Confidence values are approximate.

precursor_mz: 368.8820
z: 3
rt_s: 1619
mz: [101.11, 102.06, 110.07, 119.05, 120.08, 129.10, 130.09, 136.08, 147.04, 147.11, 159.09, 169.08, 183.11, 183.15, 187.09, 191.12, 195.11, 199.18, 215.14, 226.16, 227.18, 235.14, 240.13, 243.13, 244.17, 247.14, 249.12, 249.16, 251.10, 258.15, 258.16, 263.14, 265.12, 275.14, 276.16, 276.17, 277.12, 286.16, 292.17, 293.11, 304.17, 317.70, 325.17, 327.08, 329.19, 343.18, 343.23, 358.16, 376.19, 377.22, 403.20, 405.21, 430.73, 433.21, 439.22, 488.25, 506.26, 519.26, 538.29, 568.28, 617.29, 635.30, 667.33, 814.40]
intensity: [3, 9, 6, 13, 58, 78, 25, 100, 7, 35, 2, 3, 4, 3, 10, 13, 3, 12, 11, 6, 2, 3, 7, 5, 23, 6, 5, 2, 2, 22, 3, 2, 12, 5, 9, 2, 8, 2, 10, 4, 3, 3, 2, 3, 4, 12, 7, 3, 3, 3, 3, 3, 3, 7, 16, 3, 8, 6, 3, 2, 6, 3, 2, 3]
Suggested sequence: LLEDYKVPK, very strong
Calculated monoisotopic mass: 1103.6227 Da
Share of listed intensity explained: 49%
Bond coverage: 5 of 8
From protein: Bifunctional arginine demethylase and lysyl-hydroxylase JMJD6 (Jmjd6, Q9ERI5)
Location: 146-154
Measured neutral mass: 1103.624 Da
Stretches of unproven order: E3-D4, Y5-K6
Peak annotations:
101.11 → imm K
102.06 → imm E
129.10 → y1-H2O
130.09 → y1-NH3
136.08 → imm Y
147.11 → y1
199.18 → a2
226.16 → y2-H2O
227.18 → b2
244.17 → y2
317.70 → y5^2
343.23 → y3
358.16 → LED internal
430.73 → y7-H2O^2
506.26 → DYKV internal

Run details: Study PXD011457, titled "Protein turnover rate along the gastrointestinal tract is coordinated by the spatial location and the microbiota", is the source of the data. The sample was sourced from Mus musculus. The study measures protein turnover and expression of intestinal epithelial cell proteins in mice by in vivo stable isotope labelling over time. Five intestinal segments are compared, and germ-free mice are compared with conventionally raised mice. The sample: fraction: SAX fraction pH 3. Digestion was done with trypsin. MS/MS fragmentation: HCD.